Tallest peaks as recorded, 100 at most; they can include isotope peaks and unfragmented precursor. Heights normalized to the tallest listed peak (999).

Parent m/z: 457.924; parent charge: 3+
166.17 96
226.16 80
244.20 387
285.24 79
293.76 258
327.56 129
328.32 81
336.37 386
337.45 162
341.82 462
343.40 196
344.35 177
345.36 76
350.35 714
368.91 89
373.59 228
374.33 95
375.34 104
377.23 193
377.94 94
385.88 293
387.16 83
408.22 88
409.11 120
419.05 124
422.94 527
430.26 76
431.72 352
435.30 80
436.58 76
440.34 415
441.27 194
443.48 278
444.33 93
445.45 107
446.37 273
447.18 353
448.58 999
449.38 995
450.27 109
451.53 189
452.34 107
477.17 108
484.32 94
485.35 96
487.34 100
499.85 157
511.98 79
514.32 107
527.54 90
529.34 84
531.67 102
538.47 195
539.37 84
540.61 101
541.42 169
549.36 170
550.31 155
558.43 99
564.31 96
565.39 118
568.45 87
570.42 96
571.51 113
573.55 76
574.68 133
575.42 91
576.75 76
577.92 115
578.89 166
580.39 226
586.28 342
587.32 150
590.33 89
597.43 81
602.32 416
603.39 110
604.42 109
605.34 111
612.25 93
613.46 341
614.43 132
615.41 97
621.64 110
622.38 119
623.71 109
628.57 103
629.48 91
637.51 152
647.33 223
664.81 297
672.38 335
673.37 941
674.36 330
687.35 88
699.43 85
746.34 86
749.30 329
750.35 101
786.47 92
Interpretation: SKGANQLADIVQK, very high, 99%
PTMs: none | Molecular formula: C58H102N18O20 | Theoretical neutral mass: 1370.7518 Da | Bond coverage: 8 of 12 | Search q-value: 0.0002 | Precursor neutral mass: 1370.750 Da | Stretches of unproven order: S1-K2, G3-Q6
Identified fragments: 374.33: y3 | 487.34: y4 | 244.20: y4++ | 602.32: y5 | 673.37: y6 | 786.47: y7 | 578.89: y11++ | 586.28: b6 | 293.76: b6++ | 699.43: b7 | 350.35: b7++ | 385.88: b8++ | 443.48: b9++ | 499.85: b10++ | 549.36: b11++ | 613.46: b12++ | 430.26: a5 | 587.32: b6 M+1 | 603.39: y5 M+1 | 674.36: y6 M+1

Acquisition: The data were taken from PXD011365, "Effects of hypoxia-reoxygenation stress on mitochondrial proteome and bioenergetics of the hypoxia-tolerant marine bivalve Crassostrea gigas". The sample originates from Magallana gigas. Conditions of this sample: material: gill mitochondria; extract: phosphoprotein-enriched mitochondrial proteins. Peptides were produced with trypsin as the protease. Fragment m/z values are accurate only to about 0.5.